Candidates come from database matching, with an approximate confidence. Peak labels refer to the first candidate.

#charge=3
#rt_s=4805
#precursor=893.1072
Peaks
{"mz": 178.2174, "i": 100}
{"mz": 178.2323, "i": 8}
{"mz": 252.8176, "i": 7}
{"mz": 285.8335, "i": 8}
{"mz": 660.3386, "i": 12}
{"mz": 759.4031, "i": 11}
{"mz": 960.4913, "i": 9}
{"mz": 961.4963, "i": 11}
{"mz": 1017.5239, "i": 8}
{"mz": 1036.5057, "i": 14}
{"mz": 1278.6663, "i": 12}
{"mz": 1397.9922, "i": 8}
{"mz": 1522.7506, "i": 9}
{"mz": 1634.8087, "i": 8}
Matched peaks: y8 (1036.5057) | y9 (1278.6663) | y5 (660.3386) | y6 (759.4031) | y15(2+) (960.4913) | y12 (1634.8087)
Sequence: GTEGDGQITAILDQK[GG]NYVEELNR
Confidence in the match: fairly confident, 90%
Modified residues: a diglycine remnant of ubiquitin on K15
Chemical formula: C112H181N33O43
Error: +0.2 ppm
Share of listed intensity explained: 29%
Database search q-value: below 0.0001
Source protein: Protein RUFY3 (RUFY3, Q7L099)
Residues: 250-272
Species: Homo sapiens
Precursor neutral mass: 2676.300 Da
Order not shown by the fragments: G1-I8, T9-I11, L12-Q14, N16-Y17, E19-R23

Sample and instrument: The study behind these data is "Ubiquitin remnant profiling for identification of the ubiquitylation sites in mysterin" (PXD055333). Derived from Homo sapiens. Sample conditions: strain: HEK293T; material: cells; genotype: mysterin wild type overexpression; extract: K-ε-GG ubiquitin remnant peptide enrichment. The protein sample was treated with trypsin for digestion. Run on Orbitrap Fusion Lumos, fragmented with HCD.